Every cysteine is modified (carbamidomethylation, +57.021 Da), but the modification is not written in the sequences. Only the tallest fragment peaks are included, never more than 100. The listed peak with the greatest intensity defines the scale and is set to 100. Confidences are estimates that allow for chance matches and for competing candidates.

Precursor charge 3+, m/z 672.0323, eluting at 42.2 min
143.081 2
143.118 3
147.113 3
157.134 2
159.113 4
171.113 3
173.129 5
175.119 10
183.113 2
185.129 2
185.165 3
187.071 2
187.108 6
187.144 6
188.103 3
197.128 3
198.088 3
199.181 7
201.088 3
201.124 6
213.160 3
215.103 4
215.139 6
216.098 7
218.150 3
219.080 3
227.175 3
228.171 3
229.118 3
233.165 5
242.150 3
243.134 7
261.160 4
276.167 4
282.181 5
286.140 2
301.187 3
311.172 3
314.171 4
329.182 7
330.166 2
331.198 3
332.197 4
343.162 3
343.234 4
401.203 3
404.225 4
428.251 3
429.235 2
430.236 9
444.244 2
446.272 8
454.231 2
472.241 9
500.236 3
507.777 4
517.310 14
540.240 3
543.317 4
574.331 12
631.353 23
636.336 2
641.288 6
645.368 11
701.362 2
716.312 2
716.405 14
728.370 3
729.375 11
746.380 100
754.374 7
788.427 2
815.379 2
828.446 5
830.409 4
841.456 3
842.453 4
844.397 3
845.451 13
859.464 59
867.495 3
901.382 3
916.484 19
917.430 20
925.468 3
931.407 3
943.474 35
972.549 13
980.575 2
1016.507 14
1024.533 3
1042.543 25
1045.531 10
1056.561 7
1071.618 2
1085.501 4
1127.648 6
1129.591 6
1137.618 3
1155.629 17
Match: VKSEVGEVDVLIN(+0.98)NAGITR
ID confidence: 95%
Elemental formula: C86H148N24O31
Matched intensity: 60%
Cleavages seen: 14 of 18
Neutral mass: 2013.075 Da
Annotated peaks:
- 746.380: y7
- 859.464: y8
- 943.474: b9
- 1042.543: b10
- 631.353: y6
- 1155.629: b11
- 517.310: y5
- 972.549: y9
- 729.375: b7
- 175.119: y1
- 472.241: b9 2+
- 430.236: y8 2+
- 446.272: y4
- 199.181: internal-LI-CO
- 201.124: internal-EV-CO
- 187.108: internal-VD-CO
- 215.139: internal-IT
- 187.144: internal-IT-CO
- 828.446: b8
- 314.171: internal-VDV
- 276.167: y2
- 543.317: b5
- 215.103: internal-VD
- 229.118: internal-EV
- 242.150: internal-AGI
- 841.456: y8-H2O
- 728.370: y7-H2O
- 171.113: internal-GI
- 227.175: internal-LI
- 343.162: internal-IN(+0.98)N
- 1024.533: b10-H2O
- 213.160: internal-VL
- 228.171: b2
- 143.118: internal-GI-CO
- 925.468: b9-H2O
- 185.165: internal-VL-CO
- 197.128: internal-IT-H2O
- 1137.618: b11-H2O
- 187.071: internal-GE
- 286.140: internal-EVG
- 1071.618: y10
- 444.244: b4

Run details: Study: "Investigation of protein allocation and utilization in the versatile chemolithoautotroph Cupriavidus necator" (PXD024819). The sample is from Cupriavidus necator H16. Recorded for this sample: strain: H16 (DSM 428); genome: GCA_000009285.2; material: whole cells; setting: chemostat steady state; medium: minimal medium, ammonium limitation (fructose carbon source); dilution rate: 0.25 per hour. Protein digestion was performed with trypsin. Data were collected with HCD fragmentation on Q Exactive HF.